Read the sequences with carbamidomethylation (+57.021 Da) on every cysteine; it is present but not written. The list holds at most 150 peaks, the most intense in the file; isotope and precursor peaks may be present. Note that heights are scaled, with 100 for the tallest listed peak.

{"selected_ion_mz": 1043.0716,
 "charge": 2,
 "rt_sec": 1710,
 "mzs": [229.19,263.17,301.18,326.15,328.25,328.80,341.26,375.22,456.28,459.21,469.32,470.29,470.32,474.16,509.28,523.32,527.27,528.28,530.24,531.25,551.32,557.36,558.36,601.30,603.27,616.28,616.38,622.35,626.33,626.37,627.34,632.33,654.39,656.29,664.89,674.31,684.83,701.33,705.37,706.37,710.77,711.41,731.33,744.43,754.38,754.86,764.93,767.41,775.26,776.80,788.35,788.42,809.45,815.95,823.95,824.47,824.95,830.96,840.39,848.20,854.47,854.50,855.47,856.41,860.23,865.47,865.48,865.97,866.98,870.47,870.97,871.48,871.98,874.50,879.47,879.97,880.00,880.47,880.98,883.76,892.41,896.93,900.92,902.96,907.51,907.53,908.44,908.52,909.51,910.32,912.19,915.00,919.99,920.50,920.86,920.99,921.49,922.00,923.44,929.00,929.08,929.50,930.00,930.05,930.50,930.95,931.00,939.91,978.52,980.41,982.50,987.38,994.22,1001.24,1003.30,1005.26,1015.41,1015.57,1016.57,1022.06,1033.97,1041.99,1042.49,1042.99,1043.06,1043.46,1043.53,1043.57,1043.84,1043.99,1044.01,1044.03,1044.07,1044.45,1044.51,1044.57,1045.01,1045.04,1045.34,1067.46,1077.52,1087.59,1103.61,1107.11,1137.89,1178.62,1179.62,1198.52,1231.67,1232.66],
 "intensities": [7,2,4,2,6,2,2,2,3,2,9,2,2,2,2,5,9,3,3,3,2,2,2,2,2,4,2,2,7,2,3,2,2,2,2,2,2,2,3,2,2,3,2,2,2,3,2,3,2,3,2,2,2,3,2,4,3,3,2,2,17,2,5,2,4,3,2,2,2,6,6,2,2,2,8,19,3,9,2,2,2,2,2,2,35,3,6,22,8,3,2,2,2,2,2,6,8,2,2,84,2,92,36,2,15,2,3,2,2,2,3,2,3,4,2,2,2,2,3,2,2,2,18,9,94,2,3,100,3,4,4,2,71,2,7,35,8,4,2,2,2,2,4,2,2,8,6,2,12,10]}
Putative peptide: RLAQPNQVPVQPEATQVPL [very high, 99%]
Calculated monoisotopic mass: 2084.1378 Da
Mass error: -4.4 ppm
Share of listed intensity explained: 22%
Backbone bonds with an ion: 9 of 18
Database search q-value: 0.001
Observed mass: 2084.129 Da
Cleavage: one end was not made by the enzyme
Identified fragments:
  929.00 b17^2
  907.51 b8
  879.97 b16^2
  854.47 y8
  1231.67 b11
  1232.66 b11 iso1
  469.32 b4
  879.47 a8
  1178.62 y11
  229.19 y2
  1179.62 y11 iso1
  328.25 y3
  1103.61 b10
  456.28 y4
  982.50 y9
  470.29 b4 iso1
  341.26 b3
  557.36 y5

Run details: Derived from Homo sapiens. Sample details: material: neural retina; clinical group: healthy (no visual impairment). Proteins were digested with chymotrypsin. Acquired on timsTOF Pro 2. MS2 resolution: low (0.5 m/z tolerance).